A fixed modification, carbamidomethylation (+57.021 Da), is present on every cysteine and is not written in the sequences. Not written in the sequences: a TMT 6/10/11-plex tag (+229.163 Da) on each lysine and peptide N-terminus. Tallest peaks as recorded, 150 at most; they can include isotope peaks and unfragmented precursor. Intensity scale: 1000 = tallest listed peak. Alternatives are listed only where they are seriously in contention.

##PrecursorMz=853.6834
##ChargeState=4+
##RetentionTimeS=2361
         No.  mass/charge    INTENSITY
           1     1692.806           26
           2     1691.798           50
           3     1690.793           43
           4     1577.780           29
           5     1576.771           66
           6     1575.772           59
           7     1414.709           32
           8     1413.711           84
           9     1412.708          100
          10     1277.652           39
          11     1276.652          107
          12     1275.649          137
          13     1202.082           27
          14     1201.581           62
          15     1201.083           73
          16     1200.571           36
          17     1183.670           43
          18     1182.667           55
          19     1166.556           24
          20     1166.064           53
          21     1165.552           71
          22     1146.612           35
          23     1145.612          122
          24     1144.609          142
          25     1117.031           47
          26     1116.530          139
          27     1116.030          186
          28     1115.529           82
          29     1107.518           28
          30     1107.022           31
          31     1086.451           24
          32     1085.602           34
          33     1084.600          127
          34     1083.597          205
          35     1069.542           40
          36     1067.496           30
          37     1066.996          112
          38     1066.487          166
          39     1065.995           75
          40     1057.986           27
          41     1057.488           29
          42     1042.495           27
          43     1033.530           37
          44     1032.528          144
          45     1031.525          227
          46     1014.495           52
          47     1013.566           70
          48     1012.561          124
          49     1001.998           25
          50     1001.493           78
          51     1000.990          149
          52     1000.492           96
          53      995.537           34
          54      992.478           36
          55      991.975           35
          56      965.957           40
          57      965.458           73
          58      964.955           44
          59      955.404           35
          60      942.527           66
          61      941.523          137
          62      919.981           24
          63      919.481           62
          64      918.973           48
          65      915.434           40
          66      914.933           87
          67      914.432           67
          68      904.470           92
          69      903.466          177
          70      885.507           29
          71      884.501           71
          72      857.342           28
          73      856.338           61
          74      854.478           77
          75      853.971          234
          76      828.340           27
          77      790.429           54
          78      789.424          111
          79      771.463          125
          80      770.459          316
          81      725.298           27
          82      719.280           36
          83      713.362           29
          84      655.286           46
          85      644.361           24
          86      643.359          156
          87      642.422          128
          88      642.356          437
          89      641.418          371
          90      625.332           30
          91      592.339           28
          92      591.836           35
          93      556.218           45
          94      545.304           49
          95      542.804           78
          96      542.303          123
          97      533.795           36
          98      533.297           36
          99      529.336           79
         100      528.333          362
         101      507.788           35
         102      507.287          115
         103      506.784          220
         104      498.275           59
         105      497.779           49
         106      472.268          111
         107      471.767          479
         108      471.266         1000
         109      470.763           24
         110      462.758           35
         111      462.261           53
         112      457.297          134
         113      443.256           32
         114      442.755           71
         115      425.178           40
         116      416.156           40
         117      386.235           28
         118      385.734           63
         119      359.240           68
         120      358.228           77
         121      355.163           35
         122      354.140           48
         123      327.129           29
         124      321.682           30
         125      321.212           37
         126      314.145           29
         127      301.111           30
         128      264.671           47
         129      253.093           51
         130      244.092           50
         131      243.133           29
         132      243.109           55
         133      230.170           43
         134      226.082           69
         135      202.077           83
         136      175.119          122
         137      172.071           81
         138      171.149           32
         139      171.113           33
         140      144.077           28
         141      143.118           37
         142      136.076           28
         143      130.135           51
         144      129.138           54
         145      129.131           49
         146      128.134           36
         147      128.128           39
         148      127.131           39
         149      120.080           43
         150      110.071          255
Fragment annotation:
175.12: y1 +R
359.24: y3 +AI
545.30: y5 +GE
642.36: y6 +P
321.68: y6(2+)
789.42: y7 +F
903.47: y8 +N
1031.53: y9 +Q
1144.61: y10 +I
1275.65: y11 +M
1412.71: y12 +H
1575.77: y13 +Y
1690.79: y14 +D
914.43: y15(2+) +H
964.96: y16(2+) +T
1066.00: y18(2+) +MA
1115.53: y19(2+) +V
1200.57: y21(2+) +AV
358.23: b1 +Q
457.30: b2 +V
528.33: b3 +A
641.42: b4 +L
770.46: b5 +E
884.50: b6 +N
941.52: b7 +G
1012.56: b8 +A
1083.60: b9 +A
1182.67: b10 +V
918.97: b16(2+)
625.33: y6-NH3
1014.50: y9-NH3
1057.49: y18-NH3(2+)
1107.02: y19-NH3(2+)
995.54: b8-NH3
143.12: VA-CO internal
144.08: NG-CO internal
171.11: VA internal
172.07: NG internal
226.08: EN-H2O internal
243.11: QN internal
243.13: LE internal
244.09: EN internal
253.09: HD internal
314.15: NGAA internal
354.14: THD internal
355.16: PGEA internal
416.16: HDY internal
425.18: ATHD internal
110.07: imm(H)
120.08: imm(F)
136.08: imm(Y)
230.17: tag ion
127.13: tag reporter
128.13: tag reporter
128.13: tag reporter
129.13: tag reporter
129.14: tag reporter
130.14: tag reporter
529.34: b3 13C
642.42: b4 13C
643.36: y6 13C
644.36: y6 13C2
771.46: b5 13C
790.43: y7 13C
885.51: b6 13C
904.47: y8 13C
914.93: y15(2+) 13C
915.43: y15(2+) 13C2
919.48: b16(2+) 13C
919.98: b16(2+) 13C2
942.53: b7 13C
965.46: y16(2+) 13C
965.96: y16(2+) 13C2
1013.57: b8 13C
1032.53: y9 13C
1033.53: y9 13C2
1057.99: y18-NH3(2+) 13C
1084.60: b9 13C
1085.60: b9 13C2
1107.52: y19-NH3(2+) 13C
1116.03: y19(2+) 13C
1116.53: y19(2+) 13C2
1117.03: y19(2+) 13C3
1145.61: y10 13C
1146.61: y10 13C2
1183.67: b10 13C
1201.08: y21(2+) 13C
1201.58: y21(2+) 13C2
1202.08: y21(2+) 13C3
1276.65: y11 13C
1277.65: y11 13C2
1413.71: y12 13C
1414.71: y12 13C2
1576.77: y13 13C
1577.78: y13 13C2
1691.80: y14 13C
1692.81: y14 13C2
Proposed sequence: QVALENGAAVVMATHDYHMIQNFPGEAIR
Confidence in the match: almost certain, 99%
Runners-up: none found
Mods: only the fixed ones
Elemental formula: C147[13C]4H236N41[15N]O44S2
Mass error: -0.6 ppm
Bonds covered: 25 of 28
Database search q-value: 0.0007
Measured neutral mass: 3410.704 Da

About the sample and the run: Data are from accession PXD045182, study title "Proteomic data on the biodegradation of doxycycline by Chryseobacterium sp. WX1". The sample originates from Chryseobacterium sp. P567. Sample details: strain: WX1; material: cells; time: 24 h; medium: doxycycline degradation medium. The sample was digested using trypsin. Acquired on Orbitrap Exploris 480 with HCD.